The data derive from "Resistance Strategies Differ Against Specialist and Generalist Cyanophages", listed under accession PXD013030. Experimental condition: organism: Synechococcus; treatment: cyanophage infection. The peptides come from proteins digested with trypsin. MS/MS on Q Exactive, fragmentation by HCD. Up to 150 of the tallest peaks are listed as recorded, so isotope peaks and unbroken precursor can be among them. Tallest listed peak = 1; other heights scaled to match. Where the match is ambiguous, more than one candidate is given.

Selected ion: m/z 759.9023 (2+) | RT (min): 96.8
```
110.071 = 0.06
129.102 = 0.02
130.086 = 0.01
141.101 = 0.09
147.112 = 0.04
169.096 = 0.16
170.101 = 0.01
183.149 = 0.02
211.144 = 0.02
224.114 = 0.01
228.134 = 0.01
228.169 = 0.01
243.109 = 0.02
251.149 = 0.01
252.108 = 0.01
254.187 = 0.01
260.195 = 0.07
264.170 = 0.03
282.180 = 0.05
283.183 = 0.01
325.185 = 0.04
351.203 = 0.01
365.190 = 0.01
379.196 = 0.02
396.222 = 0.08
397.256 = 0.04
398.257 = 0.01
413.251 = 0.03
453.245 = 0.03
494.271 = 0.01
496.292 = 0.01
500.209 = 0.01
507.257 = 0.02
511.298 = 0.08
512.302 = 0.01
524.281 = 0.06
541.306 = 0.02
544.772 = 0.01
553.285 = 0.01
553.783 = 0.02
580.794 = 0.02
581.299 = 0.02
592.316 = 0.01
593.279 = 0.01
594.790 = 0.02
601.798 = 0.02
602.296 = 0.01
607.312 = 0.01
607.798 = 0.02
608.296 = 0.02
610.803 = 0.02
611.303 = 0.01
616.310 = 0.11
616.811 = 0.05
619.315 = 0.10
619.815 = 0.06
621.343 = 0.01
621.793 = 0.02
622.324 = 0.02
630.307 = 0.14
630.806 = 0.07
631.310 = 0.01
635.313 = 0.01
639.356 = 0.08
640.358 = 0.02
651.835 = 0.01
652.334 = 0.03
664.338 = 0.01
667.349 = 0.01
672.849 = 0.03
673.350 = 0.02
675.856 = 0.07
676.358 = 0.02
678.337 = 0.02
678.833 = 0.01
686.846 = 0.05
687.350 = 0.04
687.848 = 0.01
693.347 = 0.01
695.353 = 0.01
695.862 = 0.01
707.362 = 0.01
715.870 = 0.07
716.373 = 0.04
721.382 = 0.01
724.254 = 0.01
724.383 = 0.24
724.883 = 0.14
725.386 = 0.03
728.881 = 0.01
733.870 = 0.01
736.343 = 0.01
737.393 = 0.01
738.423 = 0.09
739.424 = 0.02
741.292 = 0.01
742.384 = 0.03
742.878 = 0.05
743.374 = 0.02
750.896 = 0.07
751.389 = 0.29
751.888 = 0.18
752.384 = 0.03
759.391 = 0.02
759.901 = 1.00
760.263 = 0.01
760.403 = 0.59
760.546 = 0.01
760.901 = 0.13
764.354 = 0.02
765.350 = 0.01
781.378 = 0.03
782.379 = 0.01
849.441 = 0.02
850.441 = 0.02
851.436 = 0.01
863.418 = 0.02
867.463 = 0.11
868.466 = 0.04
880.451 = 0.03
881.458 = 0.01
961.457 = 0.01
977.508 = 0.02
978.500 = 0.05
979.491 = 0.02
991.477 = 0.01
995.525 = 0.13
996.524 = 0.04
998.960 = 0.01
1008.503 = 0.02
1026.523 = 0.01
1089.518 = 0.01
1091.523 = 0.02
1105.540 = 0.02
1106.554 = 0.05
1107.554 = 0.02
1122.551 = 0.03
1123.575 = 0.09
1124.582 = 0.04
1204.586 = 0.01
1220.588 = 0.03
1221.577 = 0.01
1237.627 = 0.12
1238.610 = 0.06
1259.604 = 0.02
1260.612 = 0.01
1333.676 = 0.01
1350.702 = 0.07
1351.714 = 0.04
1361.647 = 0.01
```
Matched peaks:
147.11 y1
260.20 y2
397.26 y3
511.30 y4
639.36 y5
738.42 y6
867.46 y7
995.53 y8
1123.58 y9
1237.63 y10
619.32 y10²⁺
1350.70 y11
675.86 y11²⁺
724.38 y12²⁺
169.10 b2
282.18 b3
396.22 b4
524.28 b5
652.33 b6
781.38 b7
880.45 b8
1008.50 b9
1122.55 b10
1259.60 b11
630.31 b11²⁺
686.85 b12²⁺
129.10 y1-H2O
130.09 y1-NH3
494.27 y4-NH3
622.32 y5-NH3
849.44 y7-H2O
850.44 y7-NH3
977.51 y8-H2O
978.50 y8-NH3
1106.55 y9-NH3
553.29 y9-H2O²⁺
553.78 y9-NH3²⁺
1220.59 y10-NH3
610.80 y10-NH3²⁺
1333.68 y11-NH3
667.35 y11-NH3²⁺
715.87 y12-NH3²⁺
264.17 b3-H2O
379.20 b4-NH3
507.26 b5-NH3
635.31 b6-NH3
764.35 b7-NH3
863.42 b8-NH3
991.48 b9-NH3
621.79 b11-NH3²⁺
678.34 b12-NH3²⁺
141.10 a2
254.19 a3
750.90 prec-H2O²⁺
751.39 prec-NH3²⁺
759.90 prec²⁺
183.15 internal PL-CO
211.14 internal PL
224.11 internal NH-CO
228.13 internal LN
243.11 internal NQ
251.15 internal HI
252.11 internal NH
325.19 internal PLN
365.19 internal NHI
453.25 internal PLNQ
500.21 internal NQQE
581.30 internal PLNQQ
110.07 H immonium
170.10 b2 13C
283.18 b3 13C
398.26 y3 13C
512.30 y4 13C
611.30 y10-NH3²⁺ 13C
619.82 y10²⁺ 13C
630.81 b11²⁺ 13C
631.31 b11²⁺ 13C2
640.36 y5 13C
676.36 y11²⁺ 13C
678.83 b12-NH3²⁺ 13C
687.35 b12²⁺ 13C
687.85 b12²⁺ 13C2
716.37 y12-NH3²⁺ 13C
724.88 y12²⁺ 13C
725.39 y12²⁺ 13C2
739.42 y6 13C
751.89 prec-NH3²⁺ 13C
752.38 prec-NH3²⁺ 13C2
760.40 prec²⁺ 13C
760.90 prec²⁺ 13C2
782.38 b7 13C
868.47 y7 13C
881.46 b8 13C
996.52 y8 13C
1107.55 y9-NH3 13C
1124.58 y9 13C
1260.61 b11 13C
1351.71 y11 13C
Peptide call: APLNQQEVQNHIK (0.99)
Modifications: none; Formula: C65H107N21O21; Monoisotopic mass: 1517.7950 Da; Matched intensity: 88%; Backbone bonds with an ion: 12 of 12; Measured neutral mass: 1517.790 Da; Residues the ladder does not order: none